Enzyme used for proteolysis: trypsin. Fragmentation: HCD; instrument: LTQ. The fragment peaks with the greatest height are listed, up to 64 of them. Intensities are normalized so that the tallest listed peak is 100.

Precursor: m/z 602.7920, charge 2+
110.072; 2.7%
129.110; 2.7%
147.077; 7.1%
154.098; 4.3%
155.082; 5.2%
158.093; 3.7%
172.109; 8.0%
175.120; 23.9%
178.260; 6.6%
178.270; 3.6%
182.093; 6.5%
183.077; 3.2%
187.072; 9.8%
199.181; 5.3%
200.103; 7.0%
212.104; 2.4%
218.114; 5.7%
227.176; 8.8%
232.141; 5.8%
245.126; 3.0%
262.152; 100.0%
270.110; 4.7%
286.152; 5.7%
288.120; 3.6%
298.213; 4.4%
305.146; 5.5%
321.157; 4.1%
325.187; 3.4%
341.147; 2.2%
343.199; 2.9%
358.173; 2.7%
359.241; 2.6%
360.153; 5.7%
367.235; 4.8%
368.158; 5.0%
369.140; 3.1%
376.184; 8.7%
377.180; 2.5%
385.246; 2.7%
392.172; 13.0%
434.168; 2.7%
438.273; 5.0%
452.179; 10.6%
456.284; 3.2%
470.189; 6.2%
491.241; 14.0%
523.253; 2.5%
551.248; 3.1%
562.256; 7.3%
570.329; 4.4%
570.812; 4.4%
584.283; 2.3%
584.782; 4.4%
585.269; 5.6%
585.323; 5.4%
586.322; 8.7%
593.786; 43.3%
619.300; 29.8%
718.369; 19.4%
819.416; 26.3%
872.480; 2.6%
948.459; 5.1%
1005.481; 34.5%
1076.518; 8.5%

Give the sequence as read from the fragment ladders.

Precursor m/z 602.7920, charge 2+, neutral mass 1203.569 Da.

The y ladder begins at 19.018 (water plus a proton) and is read from the C-terminus:
y1 175.120: +156.102 = R
y2 232.141: +57.021 = G
y3 392.172: +160.031 = C(+57.02)
y4 491.241: +99.069 = V
y5 619.300: +128.059 = Q
y6 718.369: +99.069 = V
y7 819.416: +101.047 = T
y8 948.459: +129.043 = E
y9 1005.481: +57.022 = G
y10 1076.518: +71.037 = A
Mass difference, last y ion to MH+: 128.06 = Q

QAGETVQVC[+57.0215]GR matches; calculated mass 1203.567 Da.

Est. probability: 0.99
Peak labels: 158.093 (y1-NH3), 172.109 (a2), 175.120 (y1), 182.093 (b2-H2O), 183.077 (b2-NH3), 187.072 (int GE), 200.103 (b2), 232.141 (y2), 270.110 (int GET-H2O), 288.120 (int GET), 368.158 (b4-H2O), 369.140 (b4-NH3), 392.172 (y3), 470.189 (b5-NH3), 491.241 (y4), 593.786 (parent-H2O^2), 619.300 (y5), 718.369 (y6), 819.416 (y7), 948.459 (y8), 1005.481 (y9), 1076.518 (y10)